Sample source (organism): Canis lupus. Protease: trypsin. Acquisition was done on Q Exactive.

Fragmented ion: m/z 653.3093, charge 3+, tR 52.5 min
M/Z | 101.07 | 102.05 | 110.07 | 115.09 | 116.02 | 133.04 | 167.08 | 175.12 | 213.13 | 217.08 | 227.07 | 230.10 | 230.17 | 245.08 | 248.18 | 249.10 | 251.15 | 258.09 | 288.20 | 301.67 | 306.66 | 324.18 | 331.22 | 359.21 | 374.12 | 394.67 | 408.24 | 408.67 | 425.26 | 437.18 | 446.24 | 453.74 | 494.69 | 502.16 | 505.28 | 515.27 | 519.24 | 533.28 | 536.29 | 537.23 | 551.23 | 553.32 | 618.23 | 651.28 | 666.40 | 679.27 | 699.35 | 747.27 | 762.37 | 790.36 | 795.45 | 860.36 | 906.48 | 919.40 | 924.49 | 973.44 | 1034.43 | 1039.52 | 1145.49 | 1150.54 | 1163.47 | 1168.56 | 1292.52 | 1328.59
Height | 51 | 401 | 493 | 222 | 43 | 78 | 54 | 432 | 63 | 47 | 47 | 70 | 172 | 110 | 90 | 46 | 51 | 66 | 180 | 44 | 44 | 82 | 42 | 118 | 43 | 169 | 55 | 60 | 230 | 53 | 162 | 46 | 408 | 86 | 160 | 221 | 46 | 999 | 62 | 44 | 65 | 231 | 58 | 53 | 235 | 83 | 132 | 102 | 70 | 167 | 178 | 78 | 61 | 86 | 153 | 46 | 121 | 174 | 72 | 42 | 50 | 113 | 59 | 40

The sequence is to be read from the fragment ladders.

With a charge of 3+, the precursor at m/z 653.3093 amounts to 1956.906 Da as a neutral molecule.

y ions: C-terminus first, starting mass water plus a proton (19.018):
y1 175.12: +156.10 = R
y2 288.20: +113.08 = L/I
y3 425.26: +137.06 = H
y4 553.32: +128.06 = Q
y5 666.40: +113.08 = L/I
y6 795.45: +129.05 = E
y7 924.49: +129.04 = E
y8 1039.52: +115.03 = D
y9 1168.56: +129.04 = E
y10 1328.59: +160.03 = C(+57.02)
Between the last y ion and the whole peptide (MH+): 629.32 = unidentified residues

Reading from the N-terminal end, the b series starts at a proton (1.007):
b1 359.21: +358.20 = E with the terminal +229.16
b2 446.24: +87.03 = S
b3 533.28: +87.04 = S
b5 790.36: +257.08 = possibly C(+57.02) + P (order not shown)
b6 919.40: +129.04 = E
b7 1034.43: +115.03 = D
b8 1163.47: +129.04 = E
b9 1292.52: +129.05 = E

Given the precursor mass, the b ion at 533.28 and the y ion at 1328.59 break bonds that are 97.05 apart: P

Matched peptide: (tmt)-ESSPC(cam)EDEELQHLR. Calculated mass: 1956.905 Da. Note that the steps do not separate L from I.

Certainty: 0.99
Ion assignments: 101.07 Q immonium; 102.05 E immonium; 110.07 H immonium; 133.04 C(cam) immonium; 175.12 y(1); 213.13 y(3)^2; 217.08 int. ED-CO; 227.07 int. ED-H2O; 230.10 int. PC(cam)-CO; 230.17 tag ion; 245.08 int. ED; 251.15 int. HL; 258.09 int. PC(cam); 288.20 y(2); 331.22 a(1); 359.21 b(1); 374.12 int. EDE; 408.24 y(3)-NH3; 425.26 y(3); 446.24 b(2); 453.74 y(7)-H2O^2; 502.16 int. PC(cam)ED; 505.28 a(3); 515.27 b(3)-H2O; 533.28 b(3); 536.29 y(4)-NH3; 553.32 y(4); 666.40 y(5); 762.37 a(5); 790.36 b(5); 795.45 y(6); 906.48 y(7)-H2O; 919.40 b(6); 924.49 y(7); 1034.43 b(7); 1039.52 y(8); 1150.54 y(9)-H2O; 1163.47 b(8); 1168.56 y(9); 1292.52 b(9); 1328.59 y(10)